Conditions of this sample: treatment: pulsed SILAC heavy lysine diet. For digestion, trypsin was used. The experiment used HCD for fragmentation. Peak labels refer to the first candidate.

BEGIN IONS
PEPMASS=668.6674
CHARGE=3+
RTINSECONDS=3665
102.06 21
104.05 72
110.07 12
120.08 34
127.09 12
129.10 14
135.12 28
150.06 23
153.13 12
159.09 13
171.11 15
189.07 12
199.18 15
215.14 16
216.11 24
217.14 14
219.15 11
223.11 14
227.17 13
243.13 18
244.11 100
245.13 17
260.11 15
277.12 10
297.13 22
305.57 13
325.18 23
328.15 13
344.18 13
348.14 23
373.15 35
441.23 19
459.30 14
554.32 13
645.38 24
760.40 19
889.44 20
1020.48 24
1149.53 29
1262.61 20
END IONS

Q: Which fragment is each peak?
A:
153.13 y1+ +K[Label:13C(6)]
325.18 y3+ +GD
459.30 y4+ +K[Label:13C(6)]
645.38 y5+ +W
760.40 y6+ +D
889.44 y7+ +E
1020.48 y8+ +M
1149.53 y9+ +E
1262.61 y10+ +I
189.07 b2+ +MG
135.12 y1-H2O+
328.15 int PTE
344.18 int TEL
441.23 int PTEL
554.32 int PTELL
102.06 E immonium
104.05 M immonium
159.09 W immonium

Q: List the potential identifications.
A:
* MGPTELLIEMEDWK[Label:13C(6)]GDK[Label:13C(6)], firm, 99%

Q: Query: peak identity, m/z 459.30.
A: It is y4+ at m/z 459.30: the last 4 residues (KGDK), charge 1+.